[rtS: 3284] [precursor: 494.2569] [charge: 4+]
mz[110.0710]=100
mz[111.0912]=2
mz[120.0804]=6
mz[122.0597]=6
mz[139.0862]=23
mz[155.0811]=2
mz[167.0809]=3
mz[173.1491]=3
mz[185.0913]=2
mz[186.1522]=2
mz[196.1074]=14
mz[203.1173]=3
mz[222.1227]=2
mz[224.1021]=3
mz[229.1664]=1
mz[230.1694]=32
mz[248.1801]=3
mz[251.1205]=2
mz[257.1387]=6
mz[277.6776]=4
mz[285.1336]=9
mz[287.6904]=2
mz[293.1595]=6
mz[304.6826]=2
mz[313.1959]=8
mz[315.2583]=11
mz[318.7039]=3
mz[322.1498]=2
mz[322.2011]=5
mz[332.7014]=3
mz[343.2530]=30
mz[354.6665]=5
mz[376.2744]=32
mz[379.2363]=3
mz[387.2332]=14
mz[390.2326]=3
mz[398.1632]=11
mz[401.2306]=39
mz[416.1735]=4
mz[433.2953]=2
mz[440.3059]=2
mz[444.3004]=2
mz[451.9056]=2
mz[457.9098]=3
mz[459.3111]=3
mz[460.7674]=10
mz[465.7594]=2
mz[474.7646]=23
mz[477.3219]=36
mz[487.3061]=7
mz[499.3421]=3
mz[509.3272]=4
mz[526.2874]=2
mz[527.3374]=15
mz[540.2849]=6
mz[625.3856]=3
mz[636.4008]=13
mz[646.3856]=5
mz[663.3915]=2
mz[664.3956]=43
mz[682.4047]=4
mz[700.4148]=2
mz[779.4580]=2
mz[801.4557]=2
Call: [TMT6plex]-IPSHHFMPGS[Phospho]PTK[TMT6plex]
Certainty: 98%
Modified residues: a TMT 6/10/11-plex tag on the N-terminus, phosphorylation on S10 and a TMT 6/10/11-plex tag on K13; Elemental formula: C81[13C]8H139N20[15N]2O24PS; Theoretical neutral mass: 1973.0000 Da; Precursor error: -0.8 ppm; Share of listed intensity explained: 73%; Bond coverage: 10 of 12; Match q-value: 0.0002; Species: Homo sapiens; Precursor neutral mass: 1972.998 Da; Residues the ladder does not order: P8-S10
Fragment ions:
m/z 110.0710: imm. H
m/z 120.0804: imm. F
m/z 155.0811: internal-PG
m/z 167.0809: internal-PS-H2O
m/z 185.0913: internal-PS
m/z 230.1694: intact tag
m/z 257.1387: internal-HF-CO
m/z 285.1336: internal-HF
m/z 287.6904: y3++
m/z 315.2583: a1+
m/z 322.1498: internal-PSH
m/z 322.2011: y4-H3PO4++
m/z 332.7014: b4++
m/z 343.2530: b1+
m/z 376.2744: y1+
m/z 401.2306: b5++
m/z 416.1735: internal-HFM
m/z 440.3059: b2+
m/z 459.3111: y2-H2O+
m/z 465.7594: b6-H2O++
m/z 474.7646: b6++
m/z 477.3219: y2+
m/z 499.3421: a3+
m/z 509.3272: b3-H2O+
m/z 527.3374: b3+
m/z 540.2849: b7++
m/z 636.4008: a4+
m/z 646.3856: b4-H2O+
m/z 664.3956: b4+
m/z 700.4148: y5-H3PO4+
m/z 801.4557: b5+

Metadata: Source organism: Homo sapiens. Protein cleavage by trypsin. Acquisition was done on Q Exactive.